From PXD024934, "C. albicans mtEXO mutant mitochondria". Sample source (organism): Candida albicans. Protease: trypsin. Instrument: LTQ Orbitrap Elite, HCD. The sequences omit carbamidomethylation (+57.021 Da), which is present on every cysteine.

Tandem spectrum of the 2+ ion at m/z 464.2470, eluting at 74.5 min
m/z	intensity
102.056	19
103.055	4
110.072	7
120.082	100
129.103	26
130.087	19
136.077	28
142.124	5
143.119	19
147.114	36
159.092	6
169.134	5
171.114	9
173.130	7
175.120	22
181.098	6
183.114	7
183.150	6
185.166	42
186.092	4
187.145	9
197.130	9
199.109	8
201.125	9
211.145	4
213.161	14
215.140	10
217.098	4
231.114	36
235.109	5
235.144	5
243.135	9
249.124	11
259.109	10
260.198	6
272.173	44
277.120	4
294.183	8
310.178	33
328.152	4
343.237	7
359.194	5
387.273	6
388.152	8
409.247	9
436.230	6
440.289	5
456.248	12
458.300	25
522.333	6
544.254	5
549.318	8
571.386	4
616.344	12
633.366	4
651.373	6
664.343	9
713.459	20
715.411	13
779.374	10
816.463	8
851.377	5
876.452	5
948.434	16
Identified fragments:
  147.114 y1
  310.178 y2
  409.247 y3
  522.333 y4
  651.373 y5
  277.120 b2
  129.103 y1-H2O
  130.087 y1-NH3
  633.366 y5-H2O
  259.109 b2-H2O
  388.152 b3-H2O
  102.056 a1
  249.124 a2
  120.082 imm. F
  136.077 imm. Y
Suggested sequence: EFELVYK, probability 99%
Mods: none
Calculated monoisotopic mass: 926.4749 Da
Explained intensity: 39%
Cleavages seen: 5 of 6
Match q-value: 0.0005
Source protein: F1F0 ATP synthase subunit g (ATP20, Q59M30)
Taxon: Candida albicans
Measured neutral mass: 926.479 Da